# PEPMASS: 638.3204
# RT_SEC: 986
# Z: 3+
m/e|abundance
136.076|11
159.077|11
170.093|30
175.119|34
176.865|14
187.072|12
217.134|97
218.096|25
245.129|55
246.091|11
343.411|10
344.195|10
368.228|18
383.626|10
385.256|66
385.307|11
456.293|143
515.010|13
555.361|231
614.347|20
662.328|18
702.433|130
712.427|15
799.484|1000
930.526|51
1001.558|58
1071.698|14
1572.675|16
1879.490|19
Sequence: NMGEFFSVAMPFVAPLR
Match probability: 0.99
PTMs: none
Calculated monoisotopic mass: 1911.9375 Da
Error: +1.0 ppm
Protein's organism: Helicobacter pylori
Precursor neutral mass: 1911.939 Da
Residues whose order the peaks leave open: N1-M2, G3-V8, P15-L16
Peaks accounted for: internal GE-CO = 159.08 | y1 = 175.12 | internal GE = 187.07 | internal PF-CO = 217.13 | a2 = 218.10 | internal PF = 245.13 | b2 = 246.09 | internal PFV = 344.20 | y3-NH3 = 368.23 | y3 = 385.26 | y4 = 456.29 | y5 = 555.36 | y6 = 702.43 | y7 = 799.48 | y8 = 930.53 | y9 = 1001.56

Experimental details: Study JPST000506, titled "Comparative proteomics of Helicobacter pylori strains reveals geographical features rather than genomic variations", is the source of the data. Recorded for this sample: organism: Helicobacter pylori. The digesting enzyme was trypsin.